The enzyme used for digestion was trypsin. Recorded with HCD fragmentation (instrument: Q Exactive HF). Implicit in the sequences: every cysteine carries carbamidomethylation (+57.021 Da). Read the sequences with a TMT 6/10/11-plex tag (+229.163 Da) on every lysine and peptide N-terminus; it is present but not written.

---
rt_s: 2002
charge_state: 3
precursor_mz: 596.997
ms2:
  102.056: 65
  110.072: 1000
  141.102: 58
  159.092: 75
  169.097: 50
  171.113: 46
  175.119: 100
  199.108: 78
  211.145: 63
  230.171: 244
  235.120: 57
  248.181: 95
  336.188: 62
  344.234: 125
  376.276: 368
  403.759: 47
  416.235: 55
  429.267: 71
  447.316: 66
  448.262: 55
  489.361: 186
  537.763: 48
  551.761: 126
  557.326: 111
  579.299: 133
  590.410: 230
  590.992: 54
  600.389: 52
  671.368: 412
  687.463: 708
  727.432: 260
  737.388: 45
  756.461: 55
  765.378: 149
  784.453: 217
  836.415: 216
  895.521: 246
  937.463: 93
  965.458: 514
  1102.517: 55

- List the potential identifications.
  GEYWAEHPTIK (0.99)

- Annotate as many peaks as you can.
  {"102.06": "immonium E", "110.07": "immonium H", "159.09": "immonium W", "171.11": "PT-CO internal", "199.11": "PT internal", "230.17": "cleaved tag", "235.12": "HP internal", "344.23": "y4 2+", "376.28": "y1", "403.76": "y5-H2O 2+", "416.24": "b2", "489.36": "y2", "551.76": "b7 2+", "579.30": "b3", "590.41": "y3", "590.99": "p-H2O 3+", "687.46": "y4", "737.39": "a4", "765.38": "b4", "836.42": "b5", "937.46": "a6", "965.46": "b6", "1102.52": "b7"}

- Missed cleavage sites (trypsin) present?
  No.

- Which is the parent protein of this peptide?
  Probable E3 ubiquitin-protein ligase HERC4 (Herc4, Q5PQN1), residues 960 to 970.

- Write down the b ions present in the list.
  b2, b3, b4, b5, b6 and b7.

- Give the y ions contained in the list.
  y1, y2, y3 and y4.